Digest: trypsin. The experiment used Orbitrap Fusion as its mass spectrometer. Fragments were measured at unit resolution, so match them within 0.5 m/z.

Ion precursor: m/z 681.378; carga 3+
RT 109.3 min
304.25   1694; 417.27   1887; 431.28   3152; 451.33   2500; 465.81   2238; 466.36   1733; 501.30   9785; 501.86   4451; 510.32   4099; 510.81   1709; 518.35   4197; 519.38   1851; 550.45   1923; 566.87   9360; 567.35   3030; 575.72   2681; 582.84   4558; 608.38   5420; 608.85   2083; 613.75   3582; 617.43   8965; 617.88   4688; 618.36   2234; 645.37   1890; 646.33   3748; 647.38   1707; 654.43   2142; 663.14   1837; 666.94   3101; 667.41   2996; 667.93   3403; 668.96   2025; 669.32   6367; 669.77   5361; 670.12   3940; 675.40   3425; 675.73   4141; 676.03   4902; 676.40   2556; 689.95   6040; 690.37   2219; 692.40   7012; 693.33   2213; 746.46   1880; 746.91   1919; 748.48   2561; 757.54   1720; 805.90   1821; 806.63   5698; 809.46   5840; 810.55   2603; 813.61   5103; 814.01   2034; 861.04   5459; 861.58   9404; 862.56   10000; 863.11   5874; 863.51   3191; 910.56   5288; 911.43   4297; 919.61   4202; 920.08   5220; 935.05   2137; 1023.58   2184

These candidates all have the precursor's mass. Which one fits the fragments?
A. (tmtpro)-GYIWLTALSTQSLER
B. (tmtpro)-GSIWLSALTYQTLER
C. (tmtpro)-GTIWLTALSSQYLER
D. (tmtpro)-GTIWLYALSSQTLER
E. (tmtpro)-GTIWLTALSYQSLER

B, (tmtpro)-GSIWLSALTYQTLER. Count of matched b and y ions: 2 for A, 9 for B, 2 for C, 4 for D and 2 for E.

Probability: 0.99
Fragment matches:
* 304.25 = y2
* 417.27 = y3
* 518.35 = y4
* 646.33 = y5
* 809.46 = y6
* 910.56 = y7
* 1023.58 = y8
* 748.48 = b4
* 861.58 = b5
* 510.32 = b7^2
* 566.87 = b8^2
* 617.43 = b9^2
* 813.61 = b12^2
* 431.28 = b2-H2O or b5^2
* 675.73 = prec-H2O^3
* 519.38 = y4 isotope
* 647.38 = y5 isotope
* 810.55 = y6 isotope